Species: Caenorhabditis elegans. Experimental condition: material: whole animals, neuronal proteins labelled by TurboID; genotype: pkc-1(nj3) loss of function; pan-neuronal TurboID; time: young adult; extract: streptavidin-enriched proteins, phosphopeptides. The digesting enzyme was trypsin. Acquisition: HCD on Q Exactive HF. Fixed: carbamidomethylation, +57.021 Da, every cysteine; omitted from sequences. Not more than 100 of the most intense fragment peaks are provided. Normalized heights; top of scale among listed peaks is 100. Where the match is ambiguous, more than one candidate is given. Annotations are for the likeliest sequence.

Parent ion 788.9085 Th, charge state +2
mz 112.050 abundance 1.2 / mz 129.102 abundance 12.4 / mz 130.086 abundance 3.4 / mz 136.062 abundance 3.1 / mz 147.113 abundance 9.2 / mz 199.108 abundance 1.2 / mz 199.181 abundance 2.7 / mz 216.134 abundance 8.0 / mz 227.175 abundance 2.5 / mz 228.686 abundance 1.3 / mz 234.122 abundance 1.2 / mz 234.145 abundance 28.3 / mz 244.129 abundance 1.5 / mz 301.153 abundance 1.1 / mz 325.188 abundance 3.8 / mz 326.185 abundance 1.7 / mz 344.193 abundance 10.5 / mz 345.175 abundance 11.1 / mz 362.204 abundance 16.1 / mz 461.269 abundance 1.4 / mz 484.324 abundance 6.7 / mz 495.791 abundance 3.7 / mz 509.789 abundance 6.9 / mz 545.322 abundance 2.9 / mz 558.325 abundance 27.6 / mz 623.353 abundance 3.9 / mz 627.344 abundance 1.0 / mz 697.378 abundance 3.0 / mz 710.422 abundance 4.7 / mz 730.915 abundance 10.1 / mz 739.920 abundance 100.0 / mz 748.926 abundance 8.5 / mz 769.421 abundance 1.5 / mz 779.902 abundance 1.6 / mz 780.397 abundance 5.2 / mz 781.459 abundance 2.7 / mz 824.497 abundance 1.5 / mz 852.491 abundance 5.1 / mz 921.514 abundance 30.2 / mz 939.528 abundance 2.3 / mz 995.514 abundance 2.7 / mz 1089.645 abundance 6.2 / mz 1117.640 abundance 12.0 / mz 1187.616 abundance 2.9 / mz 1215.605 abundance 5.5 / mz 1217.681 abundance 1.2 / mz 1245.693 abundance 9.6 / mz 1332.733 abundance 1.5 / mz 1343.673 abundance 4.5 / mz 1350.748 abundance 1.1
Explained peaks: y1 147.11, y2 234.15, y3 362.20, y4 461.27, y5 558.33, b2 227.18, b4 484.32, b6 710.42, b7 781.46, b8 852.49, b11 1215.61, b12 1343.67, y1-18 129.10, y1-17 130.09, y2-18 216.13, y3-18 344.19, y3-17 345.18, y6-98 627.34, y8-98 769.42, y10-98 995.51, b9-98 921.51, b10-98^2 509.79, b11-98 1117.64, b12-98 1245.69, b12-98^2 623.35, b13-98 1332.73, a2 199.18, a8 824.50, a11 1187.62, parent-98^2 739.92, parent-18^2 779.90, parent-17^2 780.40, internal PVQ 325.19
Match: LLTRPEAAS[Phospho]PVQSK
Confidence: very high
Lower-ranked matches: none
Calculated monoisotopic mass: 1575.8022 Da; Explained intensity: 87%; Bonds covered: 10 of 13; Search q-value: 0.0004; Protein: CCR4-NOT transcription complex subunit let-711 (let-711, Q20937); Location: 1507-1520; Species: Caenorhabditis elegans; Observed mass: 1575.802 Da